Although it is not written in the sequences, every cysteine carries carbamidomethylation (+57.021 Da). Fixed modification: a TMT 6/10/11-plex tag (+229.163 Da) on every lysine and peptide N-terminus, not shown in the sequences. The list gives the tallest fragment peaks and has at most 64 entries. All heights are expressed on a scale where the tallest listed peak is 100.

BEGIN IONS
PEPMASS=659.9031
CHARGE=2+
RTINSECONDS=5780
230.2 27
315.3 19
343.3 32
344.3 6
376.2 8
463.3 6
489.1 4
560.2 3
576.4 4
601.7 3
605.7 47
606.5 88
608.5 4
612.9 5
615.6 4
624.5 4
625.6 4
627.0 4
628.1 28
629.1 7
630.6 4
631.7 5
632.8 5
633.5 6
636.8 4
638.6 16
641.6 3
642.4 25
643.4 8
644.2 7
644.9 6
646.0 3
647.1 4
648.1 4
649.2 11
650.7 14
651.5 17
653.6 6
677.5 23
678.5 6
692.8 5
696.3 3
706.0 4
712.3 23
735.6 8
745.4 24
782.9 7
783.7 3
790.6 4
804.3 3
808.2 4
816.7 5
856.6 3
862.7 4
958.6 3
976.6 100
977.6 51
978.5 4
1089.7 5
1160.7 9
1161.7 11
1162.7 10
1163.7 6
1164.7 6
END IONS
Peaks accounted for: y1 +K 376.2, y2 +S 463.3, y3 +L 576.4, y4 +T 677.5, y7 +PSD 976.6, b1 +I 343.3, b4 +PSD 642.4, b6 +TL 856.6, y7-H2O 958.6, a1 315.3, precursor-H2O²⁺ 650.7, b4 13C 643.4, y4 13C 678.5, y7 13C 977.6
Proposed sequence: IPSDTLSK
Assignment confidence: fairly confident
PTMs: only the fixed ones | Elemental formula: C53[13C]8H105N11[15N]2O18 | Monoisotopic mass: 1317.7910 Da | Precursor mass error: +0.5 ppm | Cleavages seen: 5 of 7 | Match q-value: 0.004 | Measured neutral mass: 1317.792 Da

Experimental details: The sample was sourced from Homo sapiens. Proteolytic enzyme: trypsin. Fragment spectra were generated by CID and measured on Orbitrap Fusion. Fragment m/z values are accurate only to about 0.5.